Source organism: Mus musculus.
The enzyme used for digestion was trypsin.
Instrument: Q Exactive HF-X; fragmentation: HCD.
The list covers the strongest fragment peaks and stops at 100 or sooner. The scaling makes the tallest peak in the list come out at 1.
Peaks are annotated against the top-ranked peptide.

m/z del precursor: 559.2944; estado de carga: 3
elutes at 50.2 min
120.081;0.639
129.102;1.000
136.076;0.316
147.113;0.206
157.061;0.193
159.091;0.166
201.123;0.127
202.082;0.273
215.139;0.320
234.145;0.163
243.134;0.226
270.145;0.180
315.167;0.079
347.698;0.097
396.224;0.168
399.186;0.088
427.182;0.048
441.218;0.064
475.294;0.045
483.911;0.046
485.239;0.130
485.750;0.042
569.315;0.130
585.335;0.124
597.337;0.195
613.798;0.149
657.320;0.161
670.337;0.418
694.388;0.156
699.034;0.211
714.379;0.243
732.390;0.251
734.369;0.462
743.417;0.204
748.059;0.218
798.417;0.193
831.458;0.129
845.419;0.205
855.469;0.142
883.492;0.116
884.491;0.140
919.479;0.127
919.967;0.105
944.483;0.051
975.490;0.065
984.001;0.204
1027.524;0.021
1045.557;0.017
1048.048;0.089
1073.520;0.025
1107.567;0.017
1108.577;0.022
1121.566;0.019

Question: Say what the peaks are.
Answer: y1 at 147.113, y2 at 234.145, y6 at 732.390, y7 at 831.458, b6 at 714.379, b7 at 845.419, b8 at 944.483, y1-H2O at 129.102, y5-H2O at 585.335

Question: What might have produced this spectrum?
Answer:
#1 VDREITMVEQQISK: high

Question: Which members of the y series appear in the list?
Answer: y1, y2, y6 and y7.

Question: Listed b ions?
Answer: b6, b7 and b8.

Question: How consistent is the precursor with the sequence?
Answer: The expected m/z is 559.2943, making the error +0.2 ppm.

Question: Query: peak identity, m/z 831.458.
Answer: The peak at m/z 831.458 is the ion y7, which here means the last 7 residues (VEQQISK), charge 1+.